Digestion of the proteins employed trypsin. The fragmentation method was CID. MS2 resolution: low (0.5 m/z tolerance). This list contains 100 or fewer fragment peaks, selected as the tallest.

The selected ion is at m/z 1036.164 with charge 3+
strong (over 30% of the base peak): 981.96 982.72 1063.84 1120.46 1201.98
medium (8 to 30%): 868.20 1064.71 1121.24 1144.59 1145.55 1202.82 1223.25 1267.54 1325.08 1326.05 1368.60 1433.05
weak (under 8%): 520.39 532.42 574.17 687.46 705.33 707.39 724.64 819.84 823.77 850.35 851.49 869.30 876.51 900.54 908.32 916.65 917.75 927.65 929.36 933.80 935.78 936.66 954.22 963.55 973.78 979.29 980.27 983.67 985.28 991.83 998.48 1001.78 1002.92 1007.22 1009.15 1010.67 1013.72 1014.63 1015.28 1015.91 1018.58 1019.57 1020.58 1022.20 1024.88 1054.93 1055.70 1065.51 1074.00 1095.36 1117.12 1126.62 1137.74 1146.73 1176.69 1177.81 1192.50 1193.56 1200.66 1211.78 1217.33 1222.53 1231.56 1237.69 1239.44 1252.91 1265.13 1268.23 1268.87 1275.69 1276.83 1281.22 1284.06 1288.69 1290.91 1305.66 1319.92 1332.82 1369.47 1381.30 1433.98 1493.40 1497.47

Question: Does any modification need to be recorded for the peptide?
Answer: None.

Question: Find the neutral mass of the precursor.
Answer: (m/z − 1.00728) × 3 = 3105.470 Da.

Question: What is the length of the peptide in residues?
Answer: Length: 26 residues.

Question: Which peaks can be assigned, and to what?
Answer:
- 705.33: b(6)
- 981.96: y(17)²⁺
- 1063.84: y(18)²⁺ or y(9)
- 1120.46: y(19)²⁺
- 1144.59: b(9)
- 1145.55: b(9) 13C
- 1176.69: y(10)
- 1201.98: y(20)²⁺
- 1267.54: y(21)²⁺
- 1325.08: y(22)²⁺
- 1368.60: y(23)²⁺
- 1433.05: y(24)²⁺

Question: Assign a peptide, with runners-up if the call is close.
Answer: IEESDMYLYPDLNTFVIFPWTAEKGK
Certainty: very high, 99%
Alternatives: n/a

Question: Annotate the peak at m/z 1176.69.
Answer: You are looking at y(10) at m/z 1176.69, which corresponds to the last 10 residues (IFPWTAEKGK), charge 1+.

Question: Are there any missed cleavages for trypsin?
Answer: Yes: after K24 (1 in all).

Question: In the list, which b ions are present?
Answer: b6 and b9.

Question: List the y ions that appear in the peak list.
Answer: y10, y17, y19, y20, y21, y22, y23 and y24.